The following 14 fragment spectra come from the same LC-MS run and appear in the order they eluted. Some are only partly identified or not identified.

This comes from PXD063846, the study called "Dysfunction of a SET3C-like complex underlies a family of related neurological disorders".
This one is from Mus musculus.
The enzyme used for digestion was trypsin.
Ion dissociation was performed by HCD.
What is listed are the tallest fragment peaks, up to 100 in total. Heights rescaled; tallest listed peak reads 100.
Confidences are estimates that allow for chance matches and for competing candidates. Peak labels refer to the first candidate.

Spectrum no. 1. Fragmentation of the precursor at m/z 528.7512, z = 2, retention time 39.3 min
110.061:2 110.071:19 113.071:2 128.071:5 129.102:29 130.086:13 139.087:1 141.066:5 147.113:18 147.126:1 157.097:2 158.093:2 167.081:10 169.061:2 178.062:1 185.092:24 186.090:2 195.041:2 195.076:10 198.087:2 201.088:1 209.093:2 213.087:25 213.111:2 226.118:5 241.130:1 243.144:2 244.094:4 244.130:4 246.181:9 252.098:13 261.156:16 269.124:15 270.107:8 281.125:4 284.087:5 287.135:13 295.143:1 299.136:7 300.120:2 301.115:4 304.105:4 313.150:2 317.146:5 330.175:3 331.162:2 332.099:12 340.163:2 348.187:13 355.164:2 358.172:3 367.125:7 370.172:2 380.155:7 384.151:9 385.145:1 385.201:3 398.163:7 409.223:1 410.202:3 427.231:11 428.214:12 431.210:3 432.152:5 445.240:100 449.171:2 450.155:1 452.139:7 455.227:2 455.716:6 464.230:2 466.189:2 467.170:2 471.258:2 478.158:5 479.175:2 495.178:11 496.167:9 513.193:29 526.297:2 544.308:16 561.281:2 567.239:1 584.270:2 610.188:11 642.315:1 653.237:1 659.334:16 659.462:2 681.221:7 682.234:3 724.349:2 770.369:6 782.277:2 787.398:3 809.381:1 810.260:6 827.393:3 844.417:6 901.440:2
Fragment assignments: 445.240 (y4); 129.102 (y1-H2O); 513.193 (b5); 213.087 (b2); 185.092 (a2); 147.113 (y1); 261.156 (y2); 659.334 (y6); 544.308 (y5); 252.098 (b3-H2O); 130.086 (y1-NH3); 348.187 (y3); 428.214 (y4-NH3); 495.178 (b5-H2O); 427.231 (y4-H2O); 195.076 (b2-H2O); 496.167 (b5-NH3); 270.107 (b3); 380.155 (b4-H2O); 398.163 (b4); 299.136 (int. PSN); 844.417 (y8); 770.369 (y7-NH3); 128.071 (a1); 301.115 (int. GQD); 244.130 (y2-NH3); 281.125 (int. PSN-H2O); 244.094 (int. QD); 827.393 (y8-NH3); 787.398 (y7); 330.175 (y6 2+); 370.172 (a4); 901.440 (y9); 243.144 (y2-H2O); 526.297 (y5-H2O); 331.162 (y3-NH3); 642.315 (y6-NH3)
Peptide call: (+26.02)-EGGQDVPSNK (high)
Modified residues: an acetaldehyde adduct on the N-terminus
Calculated mass: 1055.4884 Da
Matched intensity: 64%
Protein's organism: Mus musculus

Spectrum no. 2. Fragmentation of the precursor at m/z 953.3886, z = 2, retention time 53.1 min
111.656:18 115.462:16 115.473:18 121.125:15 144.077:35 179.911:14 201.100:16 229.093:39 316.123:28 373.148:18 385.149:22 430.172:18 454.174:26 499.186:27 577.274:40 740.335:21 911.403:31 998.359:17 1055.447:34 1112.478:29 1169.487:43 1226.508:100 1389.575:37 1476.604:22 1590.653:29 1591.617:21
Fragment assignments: 1226.508 (y16); 1169.487 (y15); 1055.447 (y13); 1590.653 (y20); 1112.478 (y14); 316.123 (b5); 373.148 (b6)
Peptide call: GGSGGGYGSGGGSRGGSGGGYGSGG (high)
Modified residues: none
Calculated mass: 1904.7634 Da
Matched intensity: 38%
Protein's organism: Mus musculus
Cleavage: one end was not made by the enzyme

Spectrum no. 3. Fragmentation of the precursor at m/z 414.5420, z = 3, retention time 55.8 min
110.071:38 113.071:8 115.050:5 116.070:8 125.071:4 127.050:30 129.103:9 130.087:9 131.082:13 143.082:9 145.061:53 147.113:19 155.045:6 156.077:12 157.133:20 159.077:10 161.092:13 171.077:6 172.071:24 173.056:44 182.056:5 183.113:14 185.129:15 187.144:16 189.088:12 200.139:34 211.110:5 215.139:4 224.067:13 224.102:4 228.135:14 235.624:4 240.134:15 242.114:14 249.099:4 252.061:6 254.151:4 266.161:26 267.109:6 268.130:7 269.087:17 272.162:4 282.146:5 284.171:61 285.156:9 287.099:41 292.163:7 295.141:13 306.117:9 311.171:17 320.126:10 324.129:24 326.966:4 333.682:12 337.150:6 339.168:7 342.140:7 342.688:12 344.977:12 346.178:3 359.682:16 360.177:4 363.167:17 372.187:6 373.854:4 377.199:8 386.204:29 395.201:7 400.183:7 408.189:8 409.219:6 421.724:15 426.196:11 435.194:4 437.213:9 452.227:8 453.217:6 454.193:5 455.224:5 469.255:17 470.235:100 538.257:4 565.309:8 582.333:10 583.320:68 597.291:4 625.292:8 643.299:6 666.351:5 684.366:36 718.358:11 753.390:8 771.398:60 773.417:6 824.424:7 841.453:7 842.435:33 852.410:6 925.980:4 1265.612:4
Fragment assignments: 470.235 (y4); 583.320 (y5); 284.171 (y2); 771.398 (y7); 145.061 (a2); 173.056 (b2); 287.099 (b3); 110.071 (H immonium); 684.366 (y6); 200.139 (int. NL-CO); 842.435 (y8); 386.204 (y7 2+); 266.161 (y2-H2O); 172.071 (int. GN); 324.129 (int. GQ(+0.98)H); 157.133 (int. LA-CO); 147.113 (y1); 469.255 (y9-H2O 2+); 269.087 (b3-H2O); 187.144 (int. TL-CO); 185.129 (int. LA); 421.724 (y8 2+); 228.135 (int. NL); 161.092 (int. ST-CO); 131.082 (int. AS-CO); 342.688 (y6 2+); 333.682 (y6-H2O 2+); 189.088 (int. ST); 159.077 (int. AS); 437.213 (int. LGQ(+0.98)H); 130.087 (y1-NH3); 129.103 (y1-H2O); 285.156 (int. GNL); 753.390 (y7-H2O); 452.227 (y4-H2O); 377.199 (y7-H2O 2+); 395.201 (y3-H2O); 824.424 (y8-H2O); 400.183 (b4); 292.163 (y5 2+); 372.187 (a4); 171.077 (int. ST-H2O); 155.045 (b2-H2O); 267.109 (int. Q(+0.98)H); 666.351 (y6-H2O); 454.193 (b5-NH3); 235.624 (y4 2+); 272.162 (int. LAS); 254.151 (int. LAS-H2O); 215.139 (int. TL)
Peptide call: DGNLASTLGQ(+0.98)HK (very high)
Modified residues: deamidation on Q10
Calculated mass: 1240.6048 Da
Matched intensity: 71%

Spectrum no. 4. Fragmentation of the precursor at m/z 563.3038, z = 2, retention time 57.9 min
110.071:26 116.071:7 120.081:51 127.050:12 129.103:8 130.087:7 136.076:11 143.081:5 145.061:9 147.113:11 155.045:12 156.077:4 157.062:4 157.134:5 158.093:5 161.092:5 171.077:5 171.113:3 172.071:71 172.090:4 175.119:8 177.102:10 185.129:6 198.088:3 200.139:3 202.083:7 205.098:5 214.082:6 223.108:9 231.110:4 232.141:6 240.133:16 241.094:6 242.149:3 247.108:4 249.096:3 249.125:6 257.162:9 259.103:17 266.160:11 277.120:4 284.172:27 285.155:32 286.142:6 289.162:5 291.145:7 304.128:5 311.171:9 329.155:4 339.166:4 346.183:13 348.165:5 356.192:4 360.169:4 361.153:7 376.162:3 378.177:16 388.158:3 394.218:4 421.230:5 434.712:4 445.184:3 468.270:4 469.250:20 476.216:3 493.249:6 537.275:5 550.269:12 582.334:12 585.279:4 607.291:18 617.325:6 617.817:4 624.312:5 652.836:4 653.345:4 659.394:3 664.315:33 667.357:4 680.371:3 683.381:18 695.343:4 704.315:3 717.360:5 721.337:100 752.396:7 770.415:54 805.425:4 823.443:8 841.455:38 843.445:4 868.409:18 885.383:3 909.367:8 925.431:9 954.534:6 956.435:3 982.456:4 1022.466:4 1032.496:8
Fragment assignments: 172.071 (b2); 770.415 (y7); 841.455 (y8); 285.155 (b3); 284.172 (y2); 110.071 (H immonium); 469.250 (y4); 683.381 (y6); 582.334 (y5); 155.045 (b2-NH3); 147.113 (y1); 266.160 (y2-H2O); 257.162 (a3); 129.103 (y1-H2O); 823.443 (y8-H2O); 130.087 (y1-NH3); 752.396 (y7-H2O); 954.534 (y9); 421.230 (y8 2+); 339.166 (b4-NH3); 356.192 (b4); 394.218 (y3-H2O)
Peptide call: GNLASTLGQHK (very high)
Modified residues: none
Calculated mass: 1124.5938 Da
Matched intensity: 38%
Cleavage: one end was not made by the enzyme

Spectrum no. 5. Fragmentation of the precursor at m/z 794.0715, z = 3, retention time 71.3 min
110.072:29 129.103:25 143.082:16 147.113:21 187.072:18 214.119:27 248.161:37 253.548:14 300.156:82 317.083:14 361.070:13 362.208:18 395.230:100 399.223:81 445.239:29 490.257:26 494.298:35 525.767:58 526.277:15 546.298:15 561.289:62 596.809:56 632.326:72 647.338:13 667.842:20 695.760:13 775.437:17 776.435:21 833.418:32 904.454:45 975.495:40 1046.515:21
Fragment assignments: 632.326 (b13 2+); 561.289 (b11 2+); 525.767 (b10 2+); 596.809 (b12 2+); 904.454 (y9); 975.495 (y10); 833.418 (y8); 110.072 (H immonium); 214.119 (int. AAA); 490.257 (y5); 129.103 (y1-H2O); 147.113 (y1); 1046.515 (y11); 667.842 (b14 2+); 362.208 (y4); 143.082 (int. AA)
Peptide call: DKLAQQH(+15.99)AAAAAAAAAATNQQGSAK (very low)

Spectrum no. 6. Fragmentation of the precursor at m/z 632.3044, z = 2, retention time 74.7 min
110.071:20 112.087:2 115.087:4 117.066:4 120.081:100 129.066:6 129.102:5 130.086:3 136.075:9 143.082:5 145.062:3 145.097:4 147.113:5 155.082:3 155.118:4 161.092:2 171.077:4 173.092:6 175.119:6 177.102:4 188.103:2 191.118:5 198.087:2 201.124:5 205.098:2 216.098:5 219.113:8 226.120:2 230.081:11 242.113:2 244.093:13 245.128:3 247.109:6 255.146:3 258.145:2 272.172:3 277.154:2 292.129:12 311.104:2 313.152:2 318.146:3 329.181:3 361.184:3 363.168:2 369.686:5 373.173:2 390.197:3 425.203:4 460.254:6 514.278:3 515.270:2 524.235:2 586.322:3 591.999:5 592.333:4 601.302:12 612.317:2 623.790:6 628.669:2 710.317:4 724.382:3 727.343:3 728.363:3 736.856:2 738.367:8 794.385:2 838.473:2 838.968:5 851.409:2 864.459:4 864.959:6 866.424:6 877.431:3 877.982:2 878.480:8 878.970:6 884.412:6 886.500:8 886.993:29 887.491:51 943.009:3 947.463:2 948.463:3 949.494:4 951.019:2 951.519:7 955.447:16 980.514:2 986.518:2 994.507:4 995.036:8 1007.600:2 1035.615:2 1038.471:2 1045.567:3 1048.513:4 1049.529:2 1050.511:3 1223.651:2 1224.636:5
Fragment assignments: -
Peptide call: not identified

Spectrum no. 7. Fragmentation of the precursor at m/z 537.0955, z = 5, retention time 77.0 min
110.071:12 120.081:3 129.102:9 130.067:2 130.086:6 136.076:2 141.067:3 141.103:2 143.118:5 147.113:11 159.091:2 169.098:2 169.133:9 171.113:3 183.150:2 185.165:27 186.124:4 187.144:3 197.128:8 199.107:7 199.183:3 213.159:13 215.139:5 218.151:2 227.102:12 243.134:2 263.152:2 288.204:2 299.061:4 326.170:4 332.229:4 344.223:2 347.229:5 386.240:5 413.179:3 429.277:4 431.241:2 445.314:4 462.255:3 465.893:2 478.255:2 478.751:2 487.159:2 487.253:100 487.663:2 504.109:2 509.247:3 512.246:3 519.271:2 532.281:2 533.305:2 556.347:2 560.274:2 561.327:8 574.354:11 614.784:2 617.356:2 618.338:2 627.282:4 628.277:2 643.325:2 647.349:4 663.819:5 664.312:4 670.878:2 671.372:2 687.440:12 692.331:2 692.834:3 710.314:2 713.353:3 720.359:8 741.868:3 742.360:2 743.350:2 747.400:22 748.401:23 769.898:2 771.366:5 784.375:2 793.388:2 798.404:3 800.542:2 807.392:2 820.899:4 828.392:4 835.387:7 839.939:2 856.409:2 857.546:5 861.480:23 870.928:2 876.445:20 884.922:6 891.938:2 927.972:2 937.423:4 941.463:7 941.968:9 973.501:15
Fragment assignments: 185.165 (a2); 213.159 (b2); 687.440 (y5); 574.354 (y4); 147.113 (y1); 941.968 (b18 2+ iso1); 129.102 (y1-H2O); 720.359 (b12 2+); 941.463 (b18 2+); 130.086 (y1-NH3); 857.546 (y7); 445.314 (y3); 332.229 (y2); 429.277 (y7 2+); 798.404 (b14 2+); 512.246 (int. RPEE); 556.347 (y4-H2O); 344.223 (y5 2+); 769.898 (b13 2+); 670.878 (y13-NH3 2+)
Peptide call: IVSRPEELREDDVGTGAGLLEIK(+57.02)K (low)

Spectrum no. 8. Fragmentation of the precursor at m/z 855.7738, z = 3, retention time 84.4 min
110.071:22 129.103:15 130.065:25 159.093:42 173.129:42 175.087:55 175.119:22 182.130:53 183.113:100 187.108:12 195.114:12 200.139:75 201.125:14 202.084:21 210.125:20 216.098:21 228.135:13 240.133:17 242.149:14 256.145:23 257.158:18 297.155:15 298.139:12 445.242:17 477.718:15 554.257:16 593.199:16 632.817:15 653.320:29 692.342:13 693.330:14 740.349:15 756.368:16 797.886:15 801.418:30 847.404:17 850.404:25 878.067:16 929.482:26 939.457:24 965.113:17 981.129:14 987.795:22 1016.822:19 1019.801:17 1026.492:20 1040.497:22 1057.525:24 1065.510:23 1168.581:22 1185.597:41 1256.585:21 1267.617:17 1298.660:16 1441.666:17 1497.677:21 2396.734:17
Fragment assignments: 1185.597 (y9); 801.418 (y6); 653.320 (b6); 929.482 (y7); 850.404 (b8-H2O); 1057.525 (y8); 939.457 (b9); 1168.581 (y9-NH3); 110.071 (H immonium); 1040.497 (y8-NH3); 175.119 (y1); 1026.492 (b10); 1267.617 (b12); 1298.660 (y10); 554.257 (b5); 740.349 (b7)
Peptide call: SSHLEVSQASQLLQQQQ(+0.98)QQQLR (very low) or SSHLEVSQASQLLQQQQQQ(+0.98)QLR (very low) or SSHLEVSQASQLLQQQQQ(+0.98)QQLR (very low) or SSHLEVSQASQLLQQQQQQQ(+0.98)LR (very low)
Protein's organism: Mus musculus

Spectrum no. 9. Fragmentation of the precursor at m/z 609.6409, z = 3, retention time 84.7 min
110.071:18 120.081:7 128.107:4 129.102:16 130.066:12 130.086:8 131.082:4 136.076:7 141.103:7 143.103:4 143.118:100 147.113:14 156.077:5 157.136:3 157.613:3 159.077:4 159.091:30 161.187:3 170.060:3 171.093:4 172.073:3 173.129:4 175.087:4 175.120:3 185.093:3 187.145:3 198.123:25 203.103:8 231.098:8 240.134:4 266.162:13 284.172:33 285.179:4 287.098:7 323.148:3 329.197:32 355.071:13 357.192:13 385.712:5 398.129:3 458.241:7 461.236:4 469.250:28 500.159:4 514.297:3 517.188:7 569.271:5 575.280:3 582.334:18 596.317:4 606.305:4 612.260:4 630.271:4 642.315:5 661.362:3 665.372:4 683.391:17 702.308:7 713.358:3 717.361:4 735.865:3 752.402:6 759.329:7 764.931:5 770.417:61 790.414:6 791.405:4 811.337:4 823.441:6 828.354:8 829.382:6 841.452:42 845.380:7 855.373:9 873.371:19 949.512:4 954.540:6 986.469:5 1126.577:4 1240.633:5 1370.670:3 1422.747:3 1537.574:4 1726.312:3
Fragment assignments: 143.118 (a1); 770.417 (y7); 841.452 (y8); 284.172 (y2); 329.197 (a2); 159.091 (W immonium); 469.250 (y4); 873.371 (b7); 110.071 (H immonium); 582.334 (y5); 683.391 (y6); 129.102 (y1-H2O); 147.113 (y1); 357.192 (b2); 266.162 (y2-H2O); 855.373 (b7-H2O); 130.086 (y1-NH3); 203.103 (int. TE-CO); 231.098 (int. TE); 702.308 (b5); 287.098 (int. DGN); 458.241 (b3); 759.329 (b6); 845.380 (a7); 752.402 (y7-H2O); 823.441 (y8-H2O); 954.540 (y9); 986.469 (b8); 1240.633 (y12); 569.271 (b4-H2O); 385.712 (y7 2+); 665.372 (y6-H2O); 131.082 (int. AS-CO); 159.077 (int. AS); 323.148 (int. GQH); 735.865 (y14 2+); 172.073 (int. GN)
Peptide call: (+57.02)-IWTEDGNLASTLGQHK (moderate)

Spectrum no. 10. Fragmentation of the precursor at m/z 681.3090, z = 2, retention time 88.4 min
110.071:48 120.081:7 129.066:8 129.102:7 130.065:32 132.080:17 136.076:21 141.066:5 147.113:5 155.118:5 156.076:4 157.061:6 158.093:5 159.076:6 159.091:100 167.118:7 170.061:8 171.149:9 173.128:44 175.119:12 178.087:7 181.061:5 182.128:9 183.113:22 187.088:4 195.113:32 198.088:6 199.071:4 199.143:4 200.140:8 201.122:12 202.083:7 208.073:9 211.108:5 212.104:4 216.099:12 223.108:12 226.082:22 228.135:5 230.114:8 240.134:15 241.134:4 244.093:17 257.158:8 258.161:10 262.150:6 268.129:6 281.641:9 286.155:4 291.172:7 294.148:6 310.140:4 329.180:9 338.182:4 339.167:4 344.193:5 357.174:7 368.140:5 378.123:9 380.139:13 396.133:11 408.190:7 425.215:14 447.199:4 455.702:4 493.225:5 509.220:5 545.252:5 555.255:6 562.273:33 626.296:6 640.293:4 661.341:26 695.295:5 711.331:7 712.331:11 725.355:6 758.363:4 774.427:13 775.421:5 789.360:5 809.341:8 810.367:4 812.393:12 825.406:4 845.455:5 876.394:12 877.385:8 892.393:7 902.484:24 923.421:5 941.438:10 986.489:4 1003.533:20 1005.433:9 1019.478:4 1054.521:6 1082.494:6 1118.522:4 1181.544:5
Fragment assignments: 226.082 (b2-H2O); 136.076 (Y immonium); 244.093 (b2); 876.394 (y7); 216.099 (a2); 812.393 (y7-CH4SO); 941.438 (y8-CH4SO); 1005.433 (y8); 329.180 (a3); 129.066 (a1); 120.081 (F immonium); 408.190 (y3); 129.102 (y1-H2O); 357.174 (b3); 626.296 (y5); 157.061 (b1); 555.255 (y4); 294.148 (y2); 1054.521 (y9-CH4SO); 789.360 (y6); 344.193 (y3-CH4SO); 147.113 (y1); 339.167 (b3-H2O); 1118.522 (y9)
Peptide call: (+42.01)-NSLESYAFNM(+15.99)K (moderate)

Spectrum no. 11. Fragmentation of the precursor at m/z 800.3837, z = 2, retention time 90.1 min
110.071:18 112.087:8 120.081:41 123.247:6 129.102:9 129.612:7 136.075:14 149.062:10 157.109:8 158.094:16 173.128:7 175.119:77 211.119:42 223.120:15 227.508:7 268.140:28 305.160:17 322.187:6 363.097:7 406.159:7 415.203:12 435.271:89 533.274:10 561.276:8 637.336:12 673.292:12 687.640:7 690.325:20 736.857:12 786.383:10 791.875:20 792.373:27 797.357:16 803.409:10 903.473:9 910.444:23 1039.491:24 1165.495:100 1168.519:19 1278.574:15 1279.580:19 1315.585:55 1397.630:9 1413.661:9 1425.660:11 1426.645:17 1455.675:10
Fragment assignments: 1165.495 (b9); 435.271 (y3); 175.119 (y1); 1315.585 (y10); 120.081 (F immonium); 268.140 (b2-NH3); 792.373 (p-NH3 2+ iso1); 1039.491 (y8); 910.444 (y7); 791.875 (p-NH3 2+); 690.325 (b5); 1279.580 (b10 iso1); 1168.519 (y9); 305.160 (y2-NH3); 158.094 (y1-NH3); 797.357 (y6); 1278.574 (b10); 637.336 (y5); 415.203 (b3-NH3); 673.292 (b5-NH3); 1425.660 (b11); 786.383 (b6-NH3); 803.409 (b6); 533.274 (y4-NH3); 561.276 (b4); 112.087 (R-NH3 immonium); 157.109 (y1-H2O); 363.097 (int. C(+57.02)SD); 406.159 (int. FEE); 322.187 (y2)
Peptide call: (+57.02)-ARFEELC(+57.02)SDLFR (moderate)

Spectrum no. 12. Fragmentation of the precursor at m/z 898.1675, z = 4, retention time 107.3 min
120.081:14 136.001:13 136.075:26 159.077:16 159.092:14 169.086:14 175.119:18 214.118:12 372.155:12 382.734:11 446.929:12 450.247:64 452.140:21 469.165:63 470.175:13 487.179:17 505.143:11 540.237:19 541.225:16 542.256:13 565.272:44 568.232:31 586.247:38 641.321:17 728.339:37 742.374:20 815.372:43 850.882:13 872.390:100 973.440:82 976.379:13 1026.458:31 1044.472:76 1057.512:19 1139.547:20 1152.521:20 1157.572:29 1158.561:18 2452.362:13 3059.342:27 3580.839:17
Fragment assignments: 872.390 (y8); 973.440 (y9); 1044.472 (y10); 450.247 (y4); 469.165 (b5-H2O); 565.272 (y5); 815.372 (y7); 586.247 (b6); 728.339 (y6); 568.232 (b6-H2O); 1026.458 (y10-H2O); 1157.572 (y11); 136.075 (Y immonium); 1139.547 (y11-H2O); 175.119 (y1); 487.179 (b5); 159.077 (a2); 159.092 (W immonium); 120.081 (F immonium); 542.256 (int. PSNKD); 372.155 (b4)
Peptide call: EGGQDVPSNKDVTSLDWN(+0.98)SEGTLLATGSYDGFAR isolated at M+2 (low) or EGGQDVPSN(+0.98)KDVTSLDWNSEGTLLATGSYDGFAR isolated at M+2 (low)
Protein's organism: Mus musculus

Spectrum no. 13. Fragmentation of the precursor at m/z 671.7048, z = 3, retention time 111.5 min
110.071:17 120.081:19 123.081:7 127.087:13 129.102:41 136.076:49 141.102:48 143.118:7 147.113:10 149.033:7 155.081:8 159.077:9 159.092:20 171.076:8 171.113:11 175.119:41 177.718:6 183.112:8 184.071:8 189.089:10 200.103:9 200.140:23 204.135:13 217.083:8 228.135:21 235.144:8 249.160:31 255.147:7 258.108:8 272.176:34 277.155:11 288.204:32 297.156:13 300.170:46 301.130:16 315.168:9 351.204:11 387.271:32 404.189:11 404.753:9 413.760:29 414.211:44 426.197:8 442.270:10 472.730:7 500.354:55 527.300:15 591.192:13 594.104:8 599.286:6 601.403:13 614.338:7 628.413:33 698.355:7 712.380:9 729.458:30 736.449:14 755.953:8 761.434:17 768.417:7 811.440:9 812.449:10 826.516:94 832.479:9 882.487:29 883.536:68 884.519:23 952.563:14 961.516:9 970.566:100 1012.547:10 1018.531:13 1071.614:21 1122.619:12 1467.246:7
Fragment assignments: 500.354 (y4); 175.119 (y1); 387.271 (y3); 288.204 (y2); 882.487 (b8); 228.135 (int. GVA); 120.081 (F immonium); 761.434 (y6); 110.071 (H immonium); 1018.531 (y9); 601.403 (y5); 171.113 (b1); 315.168 (int. SGVA); 961.516 (y8); 712.380 (b6); 832.479 (y7); 811.440 (b7); 258.108 (int. GEA); 143.118 (a1)
Peptide call: (+57.02)-LIHFSGVALGEAC(+57.02)TIVLR (moderate) or LIH(+57.02)FSGVALGEAC(+57.02)TIVLR (very low)
Protein's organism: Mus musculus

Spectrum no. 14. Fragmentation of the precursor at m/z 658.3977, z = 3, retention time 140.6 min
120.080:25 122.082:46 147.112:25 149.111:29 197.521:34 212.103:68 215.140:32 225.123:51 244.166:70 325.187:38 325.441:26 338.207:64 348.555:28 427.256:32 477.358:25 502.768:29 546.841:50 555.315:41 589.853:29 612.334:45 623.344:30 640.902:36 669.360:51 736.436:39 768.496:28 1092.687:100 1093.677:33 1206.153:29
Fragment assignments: 1092.687 (y10); 244.166 (y2); 212.103 (int. PN); 338.207 (b3-H2O); 225.123 (b2-H2O); 669.360 (b7); 546.841 (y10 2+); 612.334 (b6); 555.315 (b5); 325.187 (int. LPN); 215.140 (a2); 427.256 (b4); 768.496 (y7); 147.112 (y1)
Peptide call: (+42.01)-VTIAQGGVLPNIQAVLLPK (low)